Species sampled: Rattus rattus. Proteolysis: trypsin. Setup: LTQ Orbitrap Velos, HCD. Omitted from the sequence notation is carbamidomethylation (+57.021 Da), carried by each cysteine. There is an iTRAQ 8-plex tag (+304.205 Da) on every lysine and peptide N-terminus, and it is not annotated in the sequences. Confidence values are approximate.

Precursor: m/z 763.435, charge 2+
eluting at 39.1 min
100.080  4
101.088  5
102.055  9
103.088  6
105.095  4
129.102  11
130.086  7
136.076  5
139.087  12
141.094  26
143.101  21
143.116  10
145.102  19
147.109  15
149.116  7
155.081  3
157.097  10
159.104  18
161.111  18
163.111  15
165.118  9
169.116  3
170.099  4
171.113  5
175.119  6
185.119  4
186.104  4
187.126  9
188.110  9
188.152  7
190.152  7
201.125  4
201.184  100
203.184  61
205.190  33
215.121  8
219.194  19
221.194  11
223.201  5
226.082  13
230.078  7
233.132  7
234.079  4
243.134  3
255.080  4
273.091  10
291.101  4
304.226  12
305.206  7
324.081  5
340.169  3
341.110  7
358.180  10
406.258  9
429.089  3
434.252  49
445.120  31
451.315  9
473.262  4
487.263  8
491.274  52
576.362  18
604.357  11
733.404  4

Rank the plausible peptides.
EGLENDLK
ID confidence: secure

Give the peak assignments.
- b2, 491.274
- b1, 434.252
- a3, 576.362
- b3, 604.357
- a1, 406.258
- y1, 451.315
- imm(E), 102.055
- whole tag, 305.206
- b2-H2O, 473.262
- b4, 733.404

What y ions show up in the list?
y1.

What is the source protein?
Programmed cell death 6-interacting protein (Pdcd6ip, Q9QZA2, Rattus norvegicus), residues 572 to 579.

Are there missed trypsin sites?
None present.

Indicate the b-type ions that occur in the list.
b1, b2, b3 and b4.